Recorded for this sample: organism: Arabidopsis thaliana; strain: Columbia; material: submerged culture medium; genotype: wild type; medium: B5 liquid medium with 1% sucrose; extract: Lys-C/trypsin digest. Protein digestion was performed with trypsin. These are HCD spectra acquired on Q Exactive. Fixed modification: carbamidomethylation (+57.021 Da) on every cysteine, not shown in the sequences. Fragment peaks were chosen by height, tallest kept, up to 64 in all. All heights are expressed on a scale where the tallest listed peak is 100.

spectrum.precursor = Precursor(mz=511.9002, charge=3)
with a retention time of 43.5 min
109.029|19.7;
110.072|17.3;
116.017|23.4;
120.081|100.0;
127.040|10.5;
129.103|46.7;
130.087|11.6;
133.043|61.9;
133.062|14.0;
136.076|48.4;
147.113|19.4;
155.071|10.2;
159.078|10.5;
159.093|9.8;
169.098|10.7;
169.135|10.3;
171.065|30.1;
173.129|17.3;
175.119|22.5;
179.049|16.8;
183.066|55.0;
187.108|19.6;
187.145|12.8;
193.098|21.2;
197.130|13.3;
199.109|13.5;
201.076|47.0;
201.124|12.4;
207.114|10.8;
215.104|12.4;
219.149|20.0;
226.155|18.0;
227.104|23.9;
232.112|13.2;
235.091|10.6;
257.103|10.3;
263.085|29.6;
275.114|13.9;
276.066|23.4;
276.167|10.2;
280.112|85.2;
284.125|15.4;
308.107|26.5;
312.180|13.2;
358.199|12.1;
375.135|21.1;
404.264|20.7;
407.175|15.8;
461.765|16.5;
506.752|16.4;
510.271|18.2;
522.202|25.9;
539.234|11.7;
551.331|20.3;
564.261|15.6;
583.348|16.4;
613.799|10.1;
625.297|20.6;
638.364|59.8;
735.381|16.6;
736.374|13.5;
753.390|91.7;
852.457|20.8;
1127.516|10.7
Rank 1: CFVDCVDSFTRK
Assignment confidence: confident, 99%
Theoretical neutral mass: 1532.6752 Da
Share of listed intensity explained: 51%
Measured neutral mass: 1532.679 Da
Residues whose order the peaks leave open: C1-F2, T10-R11
Annotation: F immonium (120.081) | y1-H2O (129.103) | y1-NH3 (130.087) | a1 (133.043) | y1 (147.113) | internal VD-CO (187.108) | internal VD (215.104) | internal DC (276.066) | y4++ (276.167) | a2 (280.112) | b2 (308.107) | internal VDC (375.135) | y3 (404.264) | b3 (407.175) | y8++ (506.752) | b4 (522.202) | y4 (551.331) | y9++ (564.261) | y10++ (613.799) | y5 (638.364) | y6-H2O (735.381) | y6 (753.390) | y7 (852.457) | y9 (1127.516)